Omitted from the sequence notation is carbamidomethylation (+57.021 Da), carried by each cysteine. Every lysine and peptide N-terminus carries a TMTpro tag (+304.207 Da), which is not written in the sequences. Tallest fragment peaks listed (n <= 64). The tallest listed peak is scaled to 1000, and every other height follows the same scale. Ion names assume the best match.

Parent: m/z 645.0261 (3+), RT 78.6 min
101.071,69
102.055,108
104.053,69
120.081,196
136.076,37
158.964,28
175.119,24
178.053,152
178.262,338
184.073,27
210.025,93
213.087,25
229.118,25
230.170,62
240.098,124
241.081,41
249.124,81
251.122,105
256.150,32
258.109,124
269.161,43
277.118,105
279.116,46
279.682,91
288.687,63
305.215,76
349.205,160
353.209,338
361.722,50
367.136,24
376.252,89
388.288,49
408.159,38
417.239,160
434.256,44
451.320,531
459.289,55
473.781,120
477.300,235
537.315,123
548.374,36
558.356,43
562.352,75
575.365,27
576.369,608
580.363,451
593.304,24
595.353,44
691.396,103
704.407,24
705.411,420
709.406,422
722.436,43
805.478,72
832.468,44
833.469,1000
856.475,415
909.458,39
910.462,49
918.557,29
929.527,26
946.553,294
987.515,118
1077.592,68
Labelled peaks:
Q immonium 101.071
E immonium 102.055
M immonium 104.053
F immonium 120.081
VE internal 229.118
EQ-H2O internal 240.098
FE-CO internal 249.124
MF-CO internal 251.122
EQ internal 258.109
FE internal 277.118
MF internal 279.116
intact tag 305.215
b1 376.252
MFE internal 408.159
y1 451.320
b2-H2O 459.289
b2 477.300
a3 548.374
b3-H2O 558.356
y2-H2O 562.352
b3 576.369
y2 580.363
y3-H2O 691.396
b4 705.411
y3 709.406
a5 805.478
b5 833.469
y4 856.475
a6 918.557
b6-NH3 929.527
b6 946.553
y5 987.515
b7 1077.592
Sequence: ATVEQLMFEEK (almost certain, 99%)
Modifications: only the fixed ones
Molecular formula: C74[13C]14H143N15[15N]4O26S
Precursor mass error: +2.1 ppm
Intensity explained: 72%
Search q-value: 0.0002
Species: Mus musculus
Neutral mass: 1932.056 Da
Order not fixed by the main ion series: none

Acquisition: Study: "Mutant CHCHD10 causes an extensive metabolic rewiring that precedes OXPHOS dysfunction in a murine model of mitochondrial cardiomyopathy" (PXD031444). Derived from Mus musculus. Sample conditions: material: heart. Proteins were subjected to digestion with trypsin. The peptide ions were fragmented by HCD; the mass spectrometer was Orbitrap Fusion Lumos.